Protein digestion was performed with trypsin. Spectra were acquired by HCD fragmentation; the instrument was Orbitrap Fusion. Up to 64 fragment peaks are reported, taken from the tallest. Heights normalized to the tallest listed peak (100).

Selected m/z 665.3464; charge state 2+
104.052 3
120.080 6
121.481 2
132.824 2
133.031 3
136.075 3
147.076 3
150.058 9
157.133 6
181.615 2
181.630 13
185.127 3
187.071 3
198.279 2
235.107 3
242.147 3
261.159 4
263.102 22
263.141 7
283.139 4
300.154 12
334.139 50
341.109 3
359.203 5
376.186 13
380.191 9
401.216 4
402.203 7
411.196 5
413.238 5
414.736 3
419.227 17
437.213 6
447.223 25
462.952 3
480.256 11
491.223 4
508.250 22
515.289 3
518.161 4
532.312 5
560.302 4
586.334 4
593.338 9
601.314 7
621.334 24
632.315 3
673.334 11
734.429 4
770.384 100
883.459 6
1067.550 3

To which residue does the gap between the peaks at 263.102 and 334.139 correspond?
Gap of 71.037 observed, consistent with residue mass 71.037 for alanine (A).

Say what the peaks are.
150.058 = y1 +M, 263.141 = y2 +I, 673.334 = y7, 770.384 = y8 +P, 883.459 = y9 +L, 263.102 = b2 +FD, 334.139 = b3 +A, 447.223 = b4 +I, 560.302 = b5 +L, 1067.550 = b11, 235.107 = a2, 419.227 = a4, 532.312 = a5, 157.133 = int AI-CO, 185.127 = int AI, 187.071 = int DA, 242.147 = int GAI, 283.139 = int PGQ, 300.154 = int DAI, 380.191 = int PPGQ, 411.196 = int PGQGA, 413.238 = int DAIL, 437.213 = int PPGQG, 508.250 = int PPGQGA, 104.052 = M immonium, 120.080 = F immonium

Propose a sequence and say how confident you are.
FDAILPPGQGAIM
Est. probability: 0.99
Not ruled out: none found

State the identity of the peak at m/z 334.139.
The m/z 334.139 peak is b3, meaning the first 3 residues (FDA), charge 1+.

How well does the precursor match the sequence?
By calculation the m/z is 665.3472, which means an error of -1.2 ppm.